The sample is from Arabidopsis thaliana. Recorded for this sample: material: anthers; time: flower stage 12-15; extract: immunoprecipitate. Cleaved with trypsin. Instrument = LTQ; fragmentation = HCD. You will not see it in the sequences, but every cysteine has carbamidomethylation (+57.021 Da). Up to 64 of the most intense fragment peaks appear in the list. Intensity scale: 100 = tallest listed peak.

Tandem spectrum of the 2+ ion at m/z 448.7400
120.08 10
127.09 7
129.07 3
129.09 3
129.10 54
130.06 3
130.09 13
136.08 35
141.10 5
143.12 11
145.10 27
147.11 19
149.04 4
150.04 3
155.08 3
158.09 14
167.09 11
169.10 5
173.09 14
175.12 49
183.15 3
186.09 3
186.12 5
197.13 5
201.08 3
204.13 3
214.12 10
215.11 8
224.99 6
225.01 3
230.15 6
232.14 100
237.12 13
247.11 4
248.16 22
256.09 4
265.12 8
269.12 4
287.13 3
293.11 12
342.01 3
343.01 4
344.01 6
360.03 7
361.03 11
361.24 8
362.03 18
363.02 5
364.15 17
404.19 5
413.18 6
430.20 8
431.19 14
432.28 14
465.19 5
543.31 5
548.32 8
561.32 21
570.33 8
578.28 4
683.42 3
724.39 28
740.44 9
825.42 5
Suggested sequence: ATYEAITK, probability 99%
Mods: none | Formula: C40H65N9O14 | Theoretical neutral mass: 895.4651 Da | Precursor error: +0.4 ppm | Explained intensity: 40% | Bonds covered: 7 of 7 | Observed mass: 895.465 Da
Ion assignments: y1-18 (129.10), imm(Y) (136.08), y6 (724.39), a2 (145.10), y2 (248.16), y5 (561.32), y1 (147.11), int. YEA (364.15), y4 (432.28), b2 (173.09), y1-17 (130.09), y3 (361.24), y2-18 (230.15), y7 (825.42), b4 (465.19), y5-18 (543.31), b2-18 (155.08)